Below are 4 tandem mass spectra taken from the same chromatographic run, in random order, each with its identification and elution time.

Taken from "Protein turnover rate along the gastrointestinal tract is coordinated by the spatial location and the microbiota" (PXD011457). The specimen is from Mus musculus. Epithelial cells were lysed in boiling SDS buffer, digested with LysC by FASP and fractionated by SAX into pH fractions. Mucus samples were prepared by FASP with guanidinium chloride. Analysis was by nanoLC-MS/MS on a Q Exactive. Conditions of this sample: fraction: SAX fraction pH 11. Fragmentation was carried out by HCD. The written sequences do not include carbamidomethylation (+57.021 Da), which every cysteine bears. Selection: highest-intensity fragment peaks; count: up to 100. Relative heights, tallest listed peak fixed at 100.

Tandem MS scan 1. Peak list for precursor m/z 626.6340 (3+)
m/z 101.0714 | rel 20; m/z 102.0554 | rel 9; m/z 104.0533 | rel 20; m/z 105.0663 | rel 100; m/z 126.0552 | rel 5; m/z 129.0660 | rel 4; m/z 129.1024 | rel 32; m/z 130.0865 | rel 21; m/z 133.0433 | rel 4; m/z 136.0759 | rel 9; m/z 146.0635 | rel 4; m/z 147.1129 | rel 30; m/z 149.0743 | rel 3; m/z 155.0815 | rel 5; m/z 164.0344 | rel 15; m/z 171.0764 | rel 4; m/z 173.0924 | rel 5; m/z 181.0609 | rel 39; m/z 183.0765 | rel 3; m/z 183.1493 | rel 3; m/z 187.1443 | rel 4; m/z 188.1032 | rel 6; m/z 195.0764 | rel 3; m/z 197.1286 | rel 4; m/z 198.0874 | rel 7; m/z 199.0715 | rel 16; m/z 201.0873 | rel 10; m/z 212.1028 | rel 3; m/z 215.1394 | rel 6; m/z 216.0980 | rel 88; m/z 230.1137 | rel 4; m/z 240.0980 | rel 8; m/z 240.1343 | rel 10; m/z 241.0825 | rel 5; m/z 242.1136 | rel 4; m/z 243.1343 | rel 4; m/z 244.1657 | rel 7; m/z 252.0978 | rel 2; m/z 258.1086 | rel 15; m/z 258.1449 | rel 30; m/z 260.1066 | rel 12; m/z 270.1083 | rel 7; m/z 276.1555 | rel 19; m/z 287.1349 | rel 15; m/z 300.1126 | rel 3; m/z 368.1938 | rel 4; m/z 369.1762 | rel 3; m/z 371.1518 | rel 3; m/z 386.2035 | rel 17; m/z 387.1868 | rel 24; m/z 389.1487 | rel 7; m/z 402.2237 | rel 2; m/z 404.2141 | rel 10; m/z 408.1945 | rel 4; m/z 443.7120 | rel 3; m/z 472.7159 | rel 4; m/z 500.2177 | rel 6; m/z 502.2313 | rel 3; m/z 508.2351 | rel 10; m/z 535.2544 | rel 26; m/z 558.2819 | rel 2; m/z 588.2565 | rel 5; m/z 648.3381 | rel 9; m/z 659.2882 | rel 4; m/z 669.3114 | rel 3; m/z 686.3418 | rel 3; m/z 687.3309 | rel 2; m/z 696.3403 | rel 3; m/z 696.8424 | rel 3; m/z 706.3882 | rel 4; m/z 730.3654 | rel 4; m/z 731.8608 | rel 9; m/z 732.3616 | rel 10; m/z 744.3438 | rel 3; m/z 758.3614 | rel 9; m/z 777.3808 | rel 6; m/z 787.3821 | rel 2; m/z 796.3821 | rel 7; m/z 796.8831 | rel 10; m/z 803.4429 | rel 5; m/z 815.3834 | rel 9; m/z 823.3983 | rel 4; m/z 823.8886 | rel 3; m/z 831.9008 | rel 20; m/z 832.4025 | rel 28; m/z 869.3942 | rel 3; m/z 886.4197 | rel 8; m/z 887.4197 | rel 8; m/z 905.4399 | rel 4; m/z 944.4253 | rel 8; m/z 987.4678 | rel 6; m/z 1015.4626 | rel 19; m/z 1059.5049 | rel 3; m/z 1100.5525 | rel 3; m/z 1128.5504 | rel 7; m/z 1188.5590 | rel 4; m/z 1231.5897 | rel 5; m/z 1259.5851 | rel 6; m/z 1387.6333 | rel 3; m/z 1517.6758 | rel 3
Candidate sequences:
1. SQAEACRAVQEIMQEK	very strong
Fragment matches: 216.0980 is b2, 129.1024 is y1-18, 147.1129 is y1, 258.1449 is y2-18, 832.4025 is y14^2 isotope, 535.2544 is y4, 387.1868 is y3-17, 130.0865 is y1-17, 104.0533 is imm. M, 831.9008 is y14^2, 101.0714 is imm. Q, 276.1555 is y2, 386.2035 is y3-18, 199.0715 is b2-17, 258.1086 is int. QE, 287.1349 is b3, 260.1066 is int. MQ, 201.0873 is int. AE, 796.8831 is y13^2 isotope, 404.2141 is y3, 732.3616 is y12^2 isotope, 731.8608 is y12^2, 648.3381 is y5, 102.0554 is imm. E, 240.0980 is int. QE-18, 198.0874 is b2-18, 796.3821 is y13^2, 389.1487 is int. MQE, 270.1083 is b3-17, 215.1394 is int. EI-28, 777.3808 is y6, 188.1032 is a2, 173.0924 is int. AE-28, 243.1343 is int. EI, 905.4399 is y7, 230.1137 is int. QE-28, 133.0433 is imm. C(cam), 696.8424 is y11^2 isotope, 183.0765 is int. AE-18, 502.2313 is int. QEIM, 696.3403 is y11^2, 787.3821 is y13-18^2, 687.3309 is y11-18^2
RT (min): 87.6

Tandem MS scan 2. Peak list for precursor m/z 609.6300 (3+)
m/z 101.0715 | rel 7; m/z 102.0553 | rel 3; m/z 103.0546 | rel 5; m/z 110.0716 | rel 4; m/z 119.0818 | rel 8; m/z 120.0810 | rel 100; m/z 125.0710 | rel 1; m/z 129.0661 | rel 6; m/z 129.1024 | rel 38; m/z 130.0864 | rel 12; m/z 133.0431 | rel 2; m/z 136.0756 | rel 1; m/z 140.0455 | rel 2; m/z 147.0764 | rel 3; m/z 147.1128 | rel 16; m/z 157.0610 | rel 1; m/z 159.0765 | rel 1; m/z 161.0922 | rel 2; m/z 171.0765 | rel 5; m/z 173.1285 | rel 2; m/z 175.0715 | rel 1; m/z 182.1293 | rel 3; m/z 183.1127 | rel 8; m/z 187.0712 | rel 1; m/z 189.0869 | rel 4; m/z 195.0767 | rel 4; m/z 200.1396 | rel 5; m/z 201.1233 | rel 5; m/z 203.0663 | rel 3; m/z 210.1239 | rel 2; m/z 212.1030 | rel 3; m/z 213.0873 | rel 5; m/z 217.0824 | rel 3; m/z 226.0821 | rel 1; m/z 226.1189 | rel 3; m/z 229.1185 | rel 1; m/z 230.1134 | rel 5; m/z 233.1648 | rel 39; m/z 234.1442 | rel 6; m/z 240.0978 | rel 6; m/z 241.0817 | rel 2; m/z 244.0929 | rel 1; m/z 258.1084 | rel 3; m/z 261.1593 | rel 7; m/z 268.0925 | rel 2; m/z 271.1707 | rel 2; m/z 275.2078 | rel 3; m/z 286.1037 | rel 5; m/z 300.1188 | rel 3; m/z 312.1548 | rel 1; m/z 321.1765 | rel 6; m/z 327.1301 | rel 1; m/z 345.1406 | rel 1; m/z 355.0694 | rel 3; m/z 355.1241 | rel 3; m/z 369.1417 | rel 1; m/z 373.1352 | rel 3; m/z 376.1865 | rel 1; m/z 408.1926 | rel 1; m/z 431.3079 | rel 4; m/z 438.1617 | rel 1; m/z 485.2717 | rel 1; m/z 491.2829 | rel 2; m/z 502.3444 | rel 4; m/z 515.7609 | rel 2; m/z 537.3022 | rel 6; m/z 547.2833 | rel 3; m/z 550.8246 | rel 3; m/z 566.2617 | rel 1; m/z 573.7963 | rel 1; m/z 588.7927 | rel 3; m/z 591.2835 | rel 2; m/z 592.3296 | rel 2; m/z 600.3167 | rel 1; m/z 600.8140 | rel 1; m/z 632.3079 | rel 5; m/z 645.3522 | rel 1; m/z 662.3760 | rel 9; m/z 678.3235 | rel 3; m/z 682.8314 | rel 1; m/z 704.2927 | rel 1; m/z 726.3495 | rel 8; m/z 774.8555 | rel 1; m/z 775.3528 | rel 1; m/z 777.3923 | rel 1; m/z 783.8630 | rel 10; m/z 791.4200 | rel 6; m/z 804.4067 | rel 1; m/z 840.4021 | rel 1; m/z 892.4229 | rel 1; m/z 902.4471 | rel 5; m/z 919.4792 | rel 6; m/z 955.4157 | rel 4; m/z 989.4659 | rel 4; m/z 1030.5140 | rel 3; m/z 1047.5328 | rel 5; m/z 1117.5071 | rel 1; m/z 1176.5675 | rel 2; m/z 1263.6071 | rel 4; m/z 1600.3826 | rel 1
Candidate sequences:
1. FLDSTSEQQECARKK	very strong
Fragment matches: 120.0810 is imm. F, 233.1648 is a2, 129.1024 is y1-18, 147.1128 is y1, 130.0864 is y1-17, 783.8630 is y13^2, 662.3760 is y5, 726.3495 is y12^2, 261.1593 is b2, 101.0715 is imm. Q, 919.4792 is y7, 240.0978 is int. EQ-18, 791.4200 is y6, 230.1134 is int. EQ-28, 171.0765 is int. ST-18, 1047.5328 is y8, 201.1233 is int. LD-28, 632.3079 is y10^2, 902.4471 is y7-17, 189.0869 is int. ST, 431.3079 is y3, 502.3444 is y4, 1263.6071 is y10, 217.0824 is int. SE, 275.2078 is y2, 102.0553 is imm. E, 258.1084 is int. EQ, 1030.5140 is y8-17, 203.0663 is int. DS, 588.7927 is y9^2, 133.0431 is imm. C(cam), 515.7609 is y8-17^2, 161.0922 is int. ST-28, 1176.5675 is y9, 376.1865 is b3, 775.3528 is y13-17^2, 682.8314 is y11^2, 229.1185 is int. LD, 840.4021 is y14^2, 175.0715 is int. DS-28, 327.1301 is int. SEQ-18, 774.8555 is y13-18^2, 645.3522 is y5-17, 345.1406 is int. SEQ
RT (min): 19.3

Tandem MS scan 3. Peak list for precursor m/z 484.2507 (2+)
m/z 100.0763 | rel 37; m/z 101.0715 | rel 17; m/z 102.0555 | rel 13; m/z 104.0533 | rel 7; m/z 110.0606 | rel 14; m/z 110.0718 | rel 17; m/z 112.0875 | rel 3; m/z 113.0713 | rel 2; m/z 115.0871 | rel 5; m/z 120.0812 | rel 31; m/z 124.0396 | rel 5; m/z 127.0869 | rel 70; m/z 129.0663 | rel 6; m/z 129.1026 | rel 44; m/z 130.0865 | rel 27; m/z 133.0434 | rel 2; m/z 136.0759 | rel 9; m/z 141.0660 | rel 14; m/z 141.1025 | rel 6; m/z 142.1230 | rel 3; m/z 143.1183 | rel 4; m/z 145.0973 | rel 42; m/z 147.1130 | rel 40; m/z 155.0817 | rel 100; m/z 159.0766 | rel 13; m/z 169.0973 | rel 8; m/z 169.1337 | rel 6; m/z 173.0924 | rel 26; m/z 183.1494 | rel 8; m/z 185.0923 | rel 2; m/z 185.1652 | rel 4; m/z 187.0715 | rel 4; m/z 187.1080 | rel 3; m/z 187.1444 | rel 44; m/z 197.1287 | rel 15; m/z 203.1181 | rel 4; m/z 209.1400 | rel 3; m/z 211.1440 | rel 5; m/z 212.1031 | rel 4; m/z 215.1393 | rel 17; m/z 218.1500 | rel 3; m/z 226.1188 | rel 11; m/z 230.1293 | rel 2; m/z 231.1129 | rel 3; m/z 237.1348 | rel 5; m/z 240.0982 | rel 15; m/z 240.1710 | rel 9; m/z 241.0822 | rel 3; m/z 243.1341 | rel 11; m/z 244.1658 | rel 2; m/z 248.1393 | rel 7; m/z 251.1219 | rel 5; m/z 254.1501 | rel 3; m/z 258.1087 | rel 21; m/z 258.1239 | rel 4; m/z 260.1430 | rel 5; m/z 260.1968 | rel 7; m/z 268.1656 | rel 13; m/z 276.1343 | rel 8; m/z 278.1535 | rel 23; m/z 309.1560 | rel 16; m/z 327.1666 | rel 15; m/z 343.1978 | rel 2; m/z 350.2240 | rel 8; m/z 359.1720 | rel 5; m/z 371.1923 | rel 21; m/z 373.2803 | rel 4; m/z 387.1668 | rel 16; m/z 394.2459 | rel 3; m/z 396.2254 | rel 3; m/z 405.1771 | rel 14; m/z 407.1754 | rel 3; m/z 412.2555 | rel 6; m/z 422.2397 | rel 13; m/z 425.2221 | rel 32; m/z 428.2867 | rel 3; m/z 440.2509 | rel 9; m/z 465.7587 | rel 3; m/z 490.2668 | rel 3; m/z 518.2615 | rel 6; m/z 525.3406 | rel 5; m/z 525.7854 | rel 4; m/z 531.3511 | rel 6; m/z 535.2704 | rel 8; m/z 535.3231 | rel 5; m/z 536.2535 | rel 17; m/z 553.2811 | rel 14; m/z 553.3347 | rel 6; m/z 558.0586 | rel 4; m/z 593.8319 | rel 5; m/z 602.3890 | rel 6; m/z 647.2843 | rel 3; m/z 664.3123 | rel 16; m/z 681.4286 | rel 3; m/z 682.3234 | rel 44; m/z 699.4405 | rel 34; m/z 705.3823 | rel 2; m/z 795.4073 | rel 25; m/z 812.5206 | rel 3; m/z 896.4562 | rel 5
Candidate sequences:
1. ATIEQFMK	very strong
Fragment matches: 155.0817 is b2-18, 682.3234 is y5, 129.1026 is y1-18, 145.0973 is a2, 147.1130 is y1, 425.2221 is y3, 120.0812 is imm. F, 130.0865 is y1-17, 173.0924 is b2, 795.4073 is y6, 278.1535 is y2, 371.1923 is int. IEQ, 536.2535 is y4-17, 101.0715 is imm. Q, 387.1668 is int. EQF-18, 664.3123 is y5-18, 405.1771 is int. EQF, 553.2811 is y4, 102.0555 is imm. E, 268.1656 is b3-18, 535.2704 is y4-18, 104.0533 is imm. M, 518.2615 is int. IEQF, 896.4562 is y7, 260.1430 is y2-18, 407.1754 is int. QFM
Probable co-eluting peptide: GPLPAGTILK (2+), giving 260.1968 is y2, 373.2803 is y3, 531.3511 is y5, 602.3890 is y6, 699.4405 is y7, 812.5206 is y8
RT (min): 66.0

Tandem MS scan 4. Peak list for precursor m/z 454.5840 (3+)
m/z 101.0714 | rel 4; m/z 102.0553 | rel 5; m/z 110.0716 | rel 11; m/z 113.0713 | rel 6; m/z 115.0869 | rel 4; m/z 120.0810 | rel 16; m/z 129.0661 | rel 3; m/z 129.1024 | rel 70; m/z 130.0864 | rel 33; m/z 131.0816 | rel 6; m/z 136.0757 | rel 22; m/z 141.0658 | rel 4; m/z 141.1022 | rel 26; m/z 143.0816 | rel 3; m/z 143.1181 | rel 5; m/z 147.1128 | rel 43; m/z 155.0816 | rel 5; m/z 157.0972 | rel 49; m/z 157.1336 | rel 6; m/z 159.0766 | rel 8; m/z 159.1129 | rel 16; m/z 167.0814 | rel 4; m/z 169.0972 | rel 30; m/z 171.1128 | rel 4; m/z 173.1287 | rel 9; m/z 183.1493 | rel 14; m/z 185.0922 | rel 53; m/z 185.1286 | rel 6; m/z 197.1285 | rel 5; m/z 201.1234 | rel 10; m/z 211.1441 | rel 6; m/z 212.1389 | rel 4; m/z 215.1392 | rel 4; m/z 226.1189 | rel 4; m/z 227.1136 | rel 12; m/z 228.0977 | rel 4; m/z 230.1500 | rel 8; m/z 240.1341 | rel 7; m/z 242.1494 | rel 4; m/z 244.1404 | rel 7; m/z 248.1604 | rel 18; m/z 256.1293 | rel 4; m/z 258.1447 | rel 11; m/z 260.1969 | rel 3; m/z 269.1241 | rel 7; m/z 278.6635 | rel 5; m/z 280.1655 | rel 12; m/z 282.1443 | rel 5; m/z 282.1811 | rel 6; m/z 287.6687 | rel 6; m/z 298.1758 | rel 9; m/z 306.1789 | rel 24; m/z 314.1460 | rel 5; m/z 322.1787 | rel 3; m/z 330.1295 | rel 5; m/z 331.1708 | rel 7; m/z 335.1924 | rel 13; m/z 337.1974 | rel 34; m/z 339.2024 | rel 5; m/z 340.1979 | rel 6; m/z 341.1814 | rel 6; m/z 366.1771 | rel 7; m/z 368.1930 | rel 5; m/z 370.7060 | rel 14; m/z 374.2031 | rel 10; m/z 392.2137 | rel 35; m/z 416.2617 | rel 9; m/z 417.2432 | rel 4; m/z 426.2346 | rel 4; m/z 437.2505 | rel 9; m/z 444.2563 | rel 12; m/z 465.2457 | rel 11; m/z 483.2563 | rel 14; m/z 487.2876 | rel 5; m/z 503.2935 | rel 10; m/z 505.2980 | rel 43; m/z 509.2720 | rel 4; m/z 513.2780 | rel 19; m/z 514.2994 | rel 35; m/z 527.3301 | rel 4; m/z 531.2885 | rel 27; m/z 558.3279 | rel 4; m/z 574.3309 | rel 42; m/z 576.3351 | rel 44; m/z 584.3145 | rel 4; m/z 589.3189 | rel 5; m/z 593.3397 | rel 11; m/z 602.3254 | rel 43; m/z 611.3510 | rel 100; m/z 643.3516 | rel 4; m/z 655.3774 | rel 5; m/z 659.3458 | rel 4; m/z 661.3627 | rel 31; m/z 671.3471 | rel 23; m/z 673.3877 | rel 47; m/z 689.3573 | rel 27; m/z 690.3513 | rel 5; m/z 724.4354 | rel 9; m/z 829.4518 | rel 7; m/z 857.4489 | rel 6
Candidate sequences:
1. SRSLSASPALGSTK	very strong
Fragment matches: 129.1024 is y1-18, 673.3877 is y7, 576.3351 is y6, 505.2980 is y5, 602.3254 is b6, 147.1128 is y1, 574.3309 is a6, 392.2137 is y4, 337.1974 is y7^2, 130.0864 is y1-17, 661.3627 is a7, 689.3573 is b7, 531.2885 is b5, 671.3471 is b7-18, 513.2780 is b5-18, 248.1604 is y2, 335.1924 is y3, 444.2563 is b4, 227.1136 is b2-17, 258.1447 is int. LGS, 374.2031 is y4-18, 503.2935 is a5, 416.2617 is a4, 230.1500 is y2-18, 331.1708 is b3, 829.4518 is a9, 244.1404 is b2, 240.1341 is int. LGS-18, 282.1811 is int. PAL, 857.4489 is b9, 339.2024 is int. PALG, 314.1460 is b3-17, 487.2876 is y5-18, 655.3774 is y7-18, 426.2346 is int. PALGS, 256.1293 is int. ASP, 584.3145 is b6-18, 242.1494 is int. ALG, 558.3279 is y6-18
RT (min): 25.2